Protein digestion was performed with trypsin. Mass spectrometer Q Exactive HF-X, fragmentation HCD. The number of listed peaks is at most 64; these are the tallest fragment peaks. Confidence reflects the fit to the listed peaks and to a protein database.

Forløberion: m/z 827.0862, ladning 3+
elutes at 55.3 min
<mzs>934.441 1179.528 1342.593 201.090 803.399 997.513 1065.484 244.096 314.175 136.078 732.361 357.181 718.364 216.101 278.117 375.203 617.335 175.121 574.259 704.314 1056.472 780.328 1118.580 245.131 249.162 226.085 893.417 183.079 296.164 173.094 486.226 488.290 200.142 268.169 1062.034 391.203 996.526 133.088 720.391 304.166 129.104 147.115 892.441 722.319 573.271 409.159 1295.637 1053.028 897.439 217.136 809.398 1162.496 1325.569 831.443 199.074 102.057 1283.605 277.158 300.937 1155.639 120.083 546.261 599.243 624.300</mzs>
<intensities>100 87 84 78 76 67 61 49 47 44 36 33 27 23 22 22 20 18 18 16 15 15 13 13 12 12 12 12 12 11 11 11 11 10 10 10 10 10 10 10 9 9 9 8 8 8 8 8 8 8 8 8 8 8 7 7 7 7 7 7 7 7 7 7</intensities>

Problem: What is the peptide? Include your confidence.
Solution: NELEPLASVDKNIYLMDETER 0.99

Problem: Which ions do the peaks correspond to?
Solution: {"997.513": "y17++", "244.096": "b2+", "136.078": "immonium Y", "357.181": "b3+", "216.101": "a2+", "175.121": "y1+", "1056.472": "y8+", "780.328": "y6+", "1118.580": "y19++", "226.085": "b2-H2O+", "893.417": "y7+", "486.226": "b4+", "1062.034": "y18++", "391.203": "internal NIY", "304.166": "y2+", "892.441": "y15++", "1053.028": "y18-H2O++", "102.057": "immonium E", "1283.605": "y10+"}

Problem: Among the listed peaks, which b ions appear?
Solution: b2, b3 and b4.

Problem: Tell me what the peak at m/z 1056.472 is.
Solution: m/z 1056.472 represents y8+, namely the last 8 residues (YLMDETER), charge 1+.

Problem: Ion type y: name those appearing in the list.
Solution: y1, y2, y6, y7, y8, y10, y15, y17, y18 and y19.

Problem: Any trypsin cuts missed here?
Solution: 1, namely after K11.